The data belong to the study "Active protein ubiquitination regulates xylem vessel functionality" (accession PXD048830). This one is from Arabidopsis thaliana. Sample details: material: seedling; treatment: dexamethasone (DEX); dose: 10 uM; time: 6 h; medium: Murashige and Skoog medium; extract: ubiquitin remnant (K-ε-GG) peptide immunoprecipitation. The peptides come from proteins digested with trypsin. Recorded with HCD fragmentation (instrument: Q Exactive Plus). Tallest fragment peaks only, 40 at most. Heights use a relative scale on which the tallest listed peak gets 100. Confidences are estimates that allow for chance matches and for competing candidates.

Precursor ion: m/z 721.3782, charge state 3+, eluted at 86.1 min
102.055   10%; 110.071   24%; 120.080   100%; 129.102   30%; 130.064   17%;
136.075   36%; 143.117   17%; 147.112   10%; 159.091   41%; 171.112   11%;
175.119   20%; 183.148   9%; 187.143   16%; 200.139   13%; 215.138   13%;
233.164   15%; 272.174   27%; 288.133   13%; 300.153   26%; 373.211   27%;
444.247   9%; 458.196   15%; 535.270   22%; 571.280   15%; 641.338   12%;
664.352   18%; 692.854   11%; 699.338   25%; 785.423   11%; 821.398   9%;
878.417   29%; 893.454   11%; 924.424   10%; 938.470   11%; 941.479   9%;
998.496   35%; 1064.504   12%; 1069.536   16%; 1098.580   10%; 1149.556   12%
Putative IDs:
- GIAM(ox)LEALVVNDTSAMK(gg)LR	35%
- FSMINHLGKFHNRANTFK	15%
- GIAMLEALVVNDTSAM(ox)K(gg)LR	10%
Neutral mass: 2161.113 Da
Explained peaks for the leading candidate:
102.055   10% (imm E); 110.071   24% (?); 120.080   100% (?); 129.102   30% (?); 130.064   17% (?);
136.075   36% (?); 143.117   17% (a2); 147.112   10% (?); 159.091   41% (?); 171.112   11% (b2);
175.119   20% (y1); 183.148   9% (?); 187.143   16% (?); 200.139   13% (?); 215.138   13% (?);
233.164   15% (?); 272.174   27% (?); 288.133   13% (?); 300.153   26% (?); 373.211   27% (?);
444.247   9% (?); 458.196   15% (?); 535.270   22% (?); 571.280   15% (?); 641.338   12% (?);
664.352   18% (?); 692.854   11% (?); 699.338   25% (?); 785.423   11% (?); 821.398   9% (?);
878.417   29% (?); 893.454   11% (?); 924.424   10% (?); 938.470   11% (?); 941.479   9% (?);
998.496   35% (?); 1064.504   12% (?); 1069.536   16% (?); 1098.580   10% (?); 1149.556   12% (y9)